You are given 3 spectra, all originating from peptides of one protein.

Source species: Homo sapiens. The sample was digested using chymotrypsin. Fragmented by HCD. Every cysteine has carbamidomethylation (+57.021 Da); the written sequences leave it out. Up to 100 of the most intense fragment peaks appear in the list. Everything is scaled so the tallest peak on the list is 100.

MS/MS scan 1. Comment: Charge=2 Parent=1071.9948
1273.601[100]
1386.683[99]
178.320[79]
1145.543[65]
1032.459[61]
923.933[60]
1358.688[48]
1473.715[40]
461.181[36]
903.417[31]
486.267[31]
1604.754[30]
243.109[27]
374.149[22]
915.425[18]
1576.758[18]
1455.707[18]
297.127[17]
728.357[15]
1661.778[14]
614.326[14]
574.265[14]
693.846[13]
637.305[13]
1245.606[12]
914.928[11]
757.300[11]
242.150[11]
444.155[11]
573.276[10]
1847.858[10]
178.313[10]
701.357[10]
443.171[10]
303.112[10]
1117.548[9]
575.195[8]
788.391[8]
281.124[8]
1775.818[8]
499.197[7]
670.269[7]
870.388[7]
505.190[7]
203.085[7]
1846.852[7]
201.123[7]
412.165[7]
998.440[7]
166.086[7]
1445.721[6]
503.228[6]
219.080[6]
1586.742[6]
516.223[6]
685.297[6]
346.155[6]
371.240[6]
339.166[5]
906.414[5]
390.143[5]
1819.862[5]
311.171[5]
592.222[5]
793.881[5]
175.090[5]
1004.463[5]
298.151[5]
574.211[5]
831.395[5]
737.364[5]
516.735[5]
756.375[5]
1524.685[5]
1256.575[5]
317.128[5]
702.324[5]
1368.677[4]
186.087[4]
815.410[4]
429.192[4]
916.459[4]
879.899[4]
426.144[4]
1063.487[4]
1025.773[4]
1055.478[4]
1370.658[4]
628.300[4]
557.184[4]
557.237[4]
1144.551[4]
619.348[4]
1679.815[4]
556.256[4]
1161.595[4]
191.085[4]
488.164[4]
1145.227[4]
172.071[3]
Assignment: RTLN[Deamidated]QSSDELQLSMGNAMF
Certainty: 0.95
Interpreted peaks:
166.086 y1
297.127 y2
670.269 y6
757.300 y7
870.388 y8
998.440 y9
371.240 b3
486.267 b4
614.326 b5
701.357 b6
788.391 b7
903.417 b8
1032.459 b9
516.735 b9++
1145.543 b10
573.276 b10++
1273.601 b11
637.305 b11++
1386.683 b12
693.846 b12++
1473.715 b13
737.364 b13++
1604.754 b14
1661.778 b15
831.395 b15++
1775.818 b16
1846.852 b17
923.933 b17++
1256.575 b11-NH3
628.300 b11-H2O++
1368.677 b12-H2O
1455.707 b13-H2O
728.357 b13-H2O++
1586.742 b14-H2O
793.881 b14-H2O++
879.899 b16-NH3++
914.928 b17-H2O++
915.425 b17-NH3++
1004.463 a9
1117.548 a10
1245.606 a11
1358.688 a12
1445.721 a13
1576.758 a14
1063.487 precursor-NH3++
172.071 internal GN
175.090 internal AM-CO
186.087 internal NA
191.085 internal SM-CO
201.123 internal LS
203.085 internal AM
219.080 internal SM
242.150 internal LQ
243.109 internal GNA
303.112 internal MGN
317.128 internal NAM
374.149 internal MGNA
390.143 internal SMGN
1847.858 b17 isotope

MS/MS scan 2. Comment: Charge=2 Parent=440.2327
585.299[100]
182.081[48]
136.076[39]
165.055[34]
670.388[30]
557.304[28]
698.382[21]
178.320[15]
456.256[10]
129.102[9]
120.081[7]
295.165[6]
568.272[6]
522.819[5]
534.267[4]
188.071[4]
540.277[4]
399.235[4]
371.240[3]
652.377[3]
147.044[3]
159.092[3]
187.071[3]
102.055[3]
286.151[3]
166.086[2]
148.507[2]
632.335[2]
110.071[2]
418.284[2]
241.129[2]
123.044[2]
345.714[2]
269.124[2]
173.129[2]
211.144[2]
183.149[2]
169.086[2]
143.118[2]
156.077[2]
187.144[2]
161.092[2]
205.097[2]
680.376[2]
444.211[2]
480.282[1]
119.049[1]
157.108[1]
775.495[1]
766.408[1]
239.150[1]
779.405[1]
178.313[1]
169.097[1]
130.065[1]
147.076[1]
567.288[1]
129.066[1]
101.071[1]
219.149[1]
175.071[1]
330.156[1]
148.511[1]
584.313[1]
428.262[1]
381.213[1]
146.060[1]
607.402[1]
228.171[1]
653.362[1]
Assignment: REIGELY
Certainty: 0.99
Interpreted peaks:
182.081 y1
295.165 y2
286.151 b2
399.235 b3
456.256 b4
585.299 b5
698.382 b6
269.124 b2-NH3
567.288 b5-H2O
568.272 b5-NH3
680.376 b6-H2O
371.240 a3
428.262 a4
557.304 a5
670.388 a6
187.071 internal GE
102.055 immonium E
136.076 immonium Y

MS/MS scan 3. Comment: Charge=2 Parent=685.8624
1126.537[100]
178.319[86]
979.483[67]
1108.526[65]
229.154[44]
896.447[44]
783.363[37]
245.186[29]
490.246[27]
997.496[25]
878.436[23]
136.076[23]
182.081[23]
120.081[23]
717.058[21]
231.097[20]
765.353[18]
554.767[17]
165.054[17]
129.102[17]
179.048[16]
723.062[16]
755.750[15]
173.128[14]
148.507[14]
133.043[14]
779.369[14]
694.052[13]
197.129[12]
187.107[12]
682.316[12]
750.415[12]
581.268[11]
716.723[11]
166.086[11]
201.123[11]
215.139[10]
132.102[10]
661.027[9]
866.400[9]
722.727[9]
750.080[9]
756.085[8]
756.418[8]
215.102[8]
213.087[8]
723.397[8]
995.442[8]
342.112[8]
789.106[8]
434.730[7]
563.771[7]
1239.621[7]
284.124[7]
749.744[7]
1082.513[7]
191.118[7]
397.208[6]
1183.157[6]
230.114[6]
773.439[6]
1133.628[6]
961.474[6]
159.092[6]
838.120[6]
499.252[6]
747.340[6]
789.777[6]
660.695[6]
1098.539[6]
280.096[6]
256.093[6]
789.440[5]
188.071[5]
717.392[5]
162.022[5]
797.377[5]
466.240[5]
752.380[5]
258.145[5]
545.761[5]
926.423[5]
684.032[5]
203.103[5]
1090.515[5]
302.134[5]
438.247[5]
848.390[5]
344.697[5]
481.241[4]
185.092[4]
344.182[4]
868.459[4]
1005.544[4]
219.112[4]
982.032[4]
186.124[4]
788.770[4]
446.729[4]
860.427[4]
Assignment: SLGAHN[Deamidated]TTLTEIL
Certainty: 0.99
Interpreted peaks:
132.102 y1
245.186 y2
201.123 b2
258.145 b3
466.240 b5
581.268 b6
682.316 b7
783.363 b8
896.447 b9
997.496 b10
499.252 b10++
1126.537 b11
563.771 b11++
1239.621 b12
765.353 b8-H2O
878.436 b9-H2O
979.483 b10-H2O
490.246 b10-H2O++
1108.526 b11-H2O
554.767 b11-H2O++
173.128 a2
438.247 a5
1098.539 a11
185.092 internal TT-H2O
197.129 internal TL-H2O
203.103 internal TT
213.087 internal TE-H2O
215.139 internal TL
231.097 internal TE
344.182 internal LTE

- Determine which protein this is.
  Alpha-1-antichymotrypsin (SERPINA3, P01011).

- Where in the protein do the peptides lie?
  SLGAHNTTLTEIL (88-100), RTLNQSSDELQLSMGNAMF (124-142), REIGELY (306-312).

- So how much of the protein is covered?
  39 of its 423 residues (9%).